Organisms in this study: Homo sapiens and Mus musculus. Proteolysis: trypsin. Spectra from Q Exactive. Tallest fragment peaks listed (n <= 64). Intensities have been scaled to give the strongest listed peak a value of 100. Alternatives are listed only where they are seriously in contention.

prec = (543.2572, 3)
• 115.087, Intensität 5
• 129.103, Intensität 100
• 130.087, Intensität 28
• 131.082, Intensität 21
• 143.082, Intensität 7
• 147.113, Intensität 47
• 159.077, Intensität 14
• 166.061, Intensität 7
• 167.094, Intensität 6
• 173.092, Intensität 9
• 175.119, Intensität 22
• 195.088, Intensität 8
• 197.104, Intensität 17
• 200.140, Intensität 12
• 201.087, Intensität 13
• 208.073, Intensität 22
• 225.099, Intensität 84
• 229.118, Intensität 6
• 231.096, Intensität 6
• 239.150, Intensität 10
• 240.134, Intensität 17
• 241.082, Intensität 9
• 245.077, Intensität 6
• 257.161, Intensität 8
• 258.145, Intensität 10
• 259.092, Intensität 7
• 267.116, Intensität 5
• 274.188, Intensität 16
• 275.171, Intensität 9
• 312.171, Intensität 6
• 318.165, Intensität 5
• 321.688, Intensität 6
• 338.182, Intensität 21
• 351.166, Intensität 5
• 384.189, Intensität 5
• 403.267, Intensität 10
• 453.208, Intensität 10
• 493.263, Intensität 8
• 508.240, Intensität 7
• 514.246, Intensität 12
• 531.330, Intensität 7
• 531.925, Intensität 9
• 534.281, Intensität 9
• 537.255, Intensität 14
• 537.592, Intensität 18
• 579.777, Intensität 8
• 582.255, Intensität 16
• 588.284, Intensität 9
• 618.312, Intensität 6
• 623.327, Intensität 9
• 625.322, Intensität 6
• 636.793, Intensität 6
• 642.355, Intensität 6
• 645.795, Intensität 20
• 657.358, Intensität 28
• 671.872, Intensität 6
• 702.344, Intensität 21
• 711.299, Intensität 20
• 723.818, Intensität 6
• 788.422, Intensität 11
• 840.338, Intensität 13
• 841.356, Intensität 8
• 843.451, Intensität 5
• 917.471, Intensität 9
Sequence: SHLDEEEEQQKQK, probability 99%
Chemical formula: C66H106N20O28 | Monoisotopic mass: 1626.7485 Da | Mass error: +0.8 ppm | Matched intensity: 64% | Bonds covered: 11 of 12 | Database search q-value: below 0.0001 | Precursor neutral mass: 1626.750 Da | Order not shown by the fragments: E8-Q9
Peak annotations:
• 115.087, Intensität 5 <?>
• 129.103, Intensität 100 <y1-18>
• 130.087, Intensität 28 <y1-17>
• 131.082, Intensität 21 <?>
• 143.082, Intensität 7 <?>
• 147.113, Intensität 47 <y1>
• 159.077, Intensität 14 <?>
• 166.061, Intensität 7 <?>
• 167.094, Intensität 6 <?>
• 173.092, Intensität 9 <?>
• 175.119, Intensität 22 <?>
• 195.088, Intensität 8 <?>
• 197.104, Intensität 17 <a2>
• 200.140, Intensität 12 <?>
• 201.087, Intensität 13 <?>
• 208.073, Intensität 22 <?>
• 225.099, Intensität 84 <b2>
• 229.118, Intensität 6 <internal-LD>
• 231.096, Intensität 6 <internal-EE-28>
• 239.150, Intensität 10 <?>
• 240.134, Intensität 17 <?>
• 241.082, Intensität 9 <internal-EE-18>
• 245.077, Intensität 6 <internal-DE>
• 257.161, Intensität 8 <y2-18>
• 258.145, Intensität 10 <y2-17>
• 259.092, Intensität 7 <internal-EE>
• 267.116, Intensität 5 <?>
• 274.188, Intensität 16 <?>
• 275.171, Intensität 9 <y2>
• 312.171, Intensität 6 <?>
• 318.165, Intensität 5 <?>
• 321.688, Intensität 6 <y5-17^2>
• 338.182, Intensität 21 <b3>
• 351.166, Intensität 5 <?>
• 384.189, Intensität 5 <?>
• 403.267, Intensität 10 <y3>
• 453.208, Intensität 10 <b4>
• 493.263, Intensität 8 <?>
• 508.240, Intensität 7 <?>
• 514.246, Intensität 12 <y12^3>
• 531.330, Intensität 7 <y4>
• 531.925, Intensität 9 <?>
• 534.281, Intensität 9 <?>
• 537.255, Intensität 14 <parent-18^3>
• 537.592, Intensität 18 <parent-18^3+i>
• 579.777, Intensität 8 <y9-17^2>
• 582.255, Intensität 16 <b5>
• 588.284, Intensität 9 <y9^2>
• 618.312, Intensität 6 <?>
• 623.327, Intensität 9 <?>
• 625.322, Intensität 6 <?>
• 636.793, Intensität 6 <y10-18^2>
• 642.355, Intensität 6 <y5-17>
• 645.795, Intensität 20 <y10^2>
• 657.358, Intensität 28 <?>
• 671.872, Intensität 6 <?>
• 702.344, Intensität 21 <y11^2>
• 711.299, Intensität 20 <b6>
• 723.818, Intensität 6 <?>
• 788.422, Intensität 11 <y6>
• 840.338, Intensität 13 <b7>
• 841.356, Intensität 8 <?>
• 843.451, Intensität 5 <?>
• 917.471, Intensität 9 <y7>